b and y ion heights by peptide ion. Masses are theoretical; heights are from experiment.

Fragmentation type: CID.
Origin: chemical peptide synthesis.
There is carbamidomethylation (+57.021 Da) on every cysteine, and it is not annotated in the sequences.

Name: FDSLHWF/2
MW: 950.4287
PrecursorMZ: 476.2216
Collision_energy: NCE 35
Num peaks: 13
166.086 43 y1
263.103 15 b2
350.135 2 b3
352.166 3 y2
393.682 54 b6++
402.687 2 y6++
463.219 1 b4
489.224 3 y3
600.278 2 b5
602.309 2 y4
689.341 28 y5
786.357 100 b6
804.367 5 y6

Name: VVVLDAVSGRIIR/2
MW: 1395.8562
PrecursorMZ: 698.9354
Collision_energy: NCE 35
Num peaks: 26
199.144 2 b2
288.203 5 y2
298.213 6 b3
351.224 1 y6++
400.759 1 y7++
401.287 4 y3
411.297 2 b4
436.277 100 y8++
493.791 5 y9++
498.795 5 b10++
526.324 3 b5
550.333 5 y10++
555.338 4 b11++
597.361 13 b6
599.867 13 y11++
614.410 4 y5
649.401 4 y12++
783.461 11 b8
800.510 2 y7
871.547 9 y8
986.574 5 y9
996.584 6 b10
1099.658 4 y10
1109.668 6 b11
1198.727 2 y11
1222.752 23 b12

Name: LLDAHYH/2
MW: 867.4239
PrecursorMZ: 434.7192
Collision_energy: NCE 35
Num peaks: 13
156.077 2 y1
227.175 21 b2
319.140 7 y2
321.635 12 y5++
342.202 8 b3
378.177 17 y6++
413.239 4 b4
456.199 6 y3
527.236 12 y4
550.298 4 b5
642.263 100 y5
713.362 4 b6
755.347 8 y6

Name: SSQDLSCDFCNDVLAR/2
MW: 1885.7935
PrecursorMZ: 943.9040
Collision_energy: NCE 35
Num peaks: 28
359.240 26 y3
418.157 9 b4
458.309 12 y4
531.241 18 b5
573.336 13 y5
618.273 9 b6
635.271 1 y10++
678.787 2 y11++
687.378 23 y6
735.329 3 y12++
778.304 6 b7
792.843 5 y13++
847.409 48 y7
893.331 13 b8
900.388 3 y15++
994.477 32 y8
1040.399 13 b9
1109.504 36 y9
1200.430 5 b10
1269.535 50 y10
1314.473 6 b11
1356.567 100 y11
1429.500 9 b12
1469.651 13 y12
1528.568 19 b13
1584.678 13 y13
1641.652 14 b14
1712.689 10 b15